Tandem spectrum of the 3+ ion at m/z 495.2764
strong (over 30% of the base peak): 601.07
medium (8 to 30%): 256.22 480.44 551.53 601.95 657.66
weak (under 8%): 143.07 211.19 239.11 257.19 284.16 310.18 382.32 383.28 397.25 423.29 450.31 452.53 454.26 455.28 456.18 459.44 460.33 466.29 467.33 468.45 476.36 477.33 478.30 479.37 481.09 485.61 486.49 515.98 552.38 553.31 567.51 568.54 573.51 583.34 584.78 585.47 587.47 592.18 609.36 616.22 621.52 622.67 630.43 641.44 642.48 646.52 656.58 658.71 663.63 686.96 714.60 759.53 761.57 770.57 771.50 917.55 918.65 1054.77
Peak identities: 641.44 is y5, 770.57 is y6 +E, 917.55 is y7 +F, 459.44 is y7++, 515.98 is y8++ +I, 551.53 is y9++ +A, 657.66 is y11++ +IV, 383.28 is b3 +(+57.02)-IIV, 454.26 is b4 +A, 567.51 is b5 +I, 450.31 is y7-H2O++, 256.22 is a2, 601.07 is y10++ or b10++, 455.28 is b4 13C, 568.54 is b5 13C, 642.48 is y5 13C, 771.50 is y6 13C, 918.65 is y7 13C
What it could be:
#1 (+57.02)-IIVAIFEEDIHK	85%
Modifications: carbamidomethylation on the N-terminus
Molecular formula: C69H110N16O20
Backbone bonds with an ion: 6 of 11
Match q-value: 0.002
Order not fixed by the main ion series: I2-V3, E8-K12

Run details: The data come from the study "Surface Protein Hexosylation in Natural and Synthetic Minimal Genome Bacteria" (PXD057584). The study covers Mycoplasmoides genitalium G37 and Mycoplasma mycoides subsp. capri str. GM12. Experimental condition: strain: JCVI-Syn3A; material: membrane-enriched cell fraction; genotype: synthetic minimal genome; medium: SP4 medium with 3 mg/mL maltose; time: stationary phase; extract: trypsin/Lys-C digest, C18 cleanup. Protein digestion was performed with trypsin. The instrument used was LTQ Orbitrap Velos Pro. Fragment m/z values are accurate only to about 0.5.